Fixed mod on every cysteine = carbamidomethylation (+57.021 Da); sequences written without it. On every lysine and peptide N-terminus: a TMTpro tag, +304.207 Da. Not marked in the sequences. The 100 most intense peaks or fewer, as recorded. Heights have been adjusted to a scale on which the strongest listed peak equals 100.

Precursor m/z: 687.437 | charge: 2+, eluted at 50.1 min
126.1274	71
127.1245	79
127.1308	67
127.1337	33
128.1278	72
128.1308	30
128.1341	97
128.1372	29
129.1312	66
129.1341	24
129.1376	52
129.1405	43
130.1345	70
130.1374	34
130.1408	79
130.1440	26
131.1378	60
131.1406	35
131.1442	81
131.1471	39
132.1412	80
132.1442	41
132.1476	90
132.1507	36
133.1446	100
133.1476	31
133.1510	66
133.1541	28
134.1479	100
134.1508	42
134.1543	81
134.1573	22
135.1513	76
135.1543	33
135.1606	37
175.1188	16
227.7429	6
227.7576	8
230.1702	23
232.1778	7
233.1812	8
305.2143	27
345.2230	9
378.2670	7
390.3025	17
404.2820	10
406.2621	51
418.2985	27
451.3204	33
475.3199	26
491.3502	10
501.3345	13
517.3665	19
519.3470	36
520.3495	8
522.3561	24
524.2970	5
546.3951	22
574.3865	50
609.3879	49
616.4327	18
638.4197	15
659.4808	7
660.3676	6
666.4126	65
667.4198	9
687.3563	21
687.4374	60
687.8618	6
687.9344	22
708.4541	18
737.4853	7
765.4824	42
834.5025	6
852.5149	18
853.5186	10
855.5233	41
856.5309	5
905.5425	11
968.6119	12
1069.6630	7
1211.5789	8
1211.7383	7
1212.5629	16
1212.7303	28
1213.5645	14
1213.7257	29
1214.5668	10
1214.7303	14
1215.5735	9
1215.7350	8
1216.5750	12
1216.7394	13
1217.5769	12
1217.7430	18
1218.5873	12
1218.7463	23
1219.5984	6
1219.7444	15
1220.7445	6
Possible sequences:
#1 TIFVSAK (confidence 99%)
Modifications: only the fixed ones | Molecular formula: C52[13C]14H110N10[15N]4O16 | Calculated monoisotopic mass: 1372.8575 Da | Intensity explained: 81% | Protein: Eukaryotic translation initiation factor 3 subunit M (EIF3M, Q7L2H7) | Protein's organism: Homo sapiens | Neutral mass: 1372.859 Da | Cleavage: one end was not made by the enzyme
Peak labels: 126.1274 tag reporter, 127.1245 tag reporter, 127.1308 tag reporter, 127.1337 tag reporter, 128.1278 tag reporter, 128.1308 tag reporter, 128.1341 tag reporter, 128.1372 tag reporter, 129.1312 tag reporter, 129.1341 tag reporter, 129.1376 tag reporter, 129.1405 tag reporter, 130.1345 tag reporter, 130.1374 tag reporter, 130.1408 tag reporter, 130.1440 tag reporter, 131.1378 tag reporter, 131.1406 tag reporter, 131.1442 tag reporter, 131.1471 tag reporter, 132.1412 tag reporter, 132.1442 tag reporter, 132.1476 tag reporter, 132.1507 tag reporter, 133.1446 tag reporter, 133.1476 tag reporter, 133.1510 tag reporter, 133.1541 tag reporter, 134.1479 tag reporter, 134.1508 tag reporter, 134.1543 tag reporter, 134.1573 tag reporter, 135.1513 tag reporter, 135.1543 tag reporter, 135.1606 tag reporter, 305.2143 tag ion, 378.2670 a1, 406.2621 b1, 451.3204 y1, 491.3502 a2, 501.3345 b2-H2O, 519.3470 b2, 520.3495 b2 M+1, 522.3561 y2, 609.3879 y3, 638.4197 a3, 666.4126 b3, 667.4198 b3 M+1, 687.4374 p^2, 687.9344 p^2 M+1, 708.4541 y4, 737.4853 a4, 765.4824 b4, 834.5025 b5-H2O, 852.5149 b5, 853.5186 b5 M+1, 855.5233 y5, 856.5309 y5 M+1, 905.5425 b6-H2O, 968.6119 y6

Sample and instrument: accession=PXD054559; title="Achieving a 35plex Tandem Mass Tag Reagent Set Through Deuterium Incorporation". Sample origin: Homo sapiens. Conditions of this sample: material: cells. The digest was prepared with trypsin. Fragmentation method: HCD.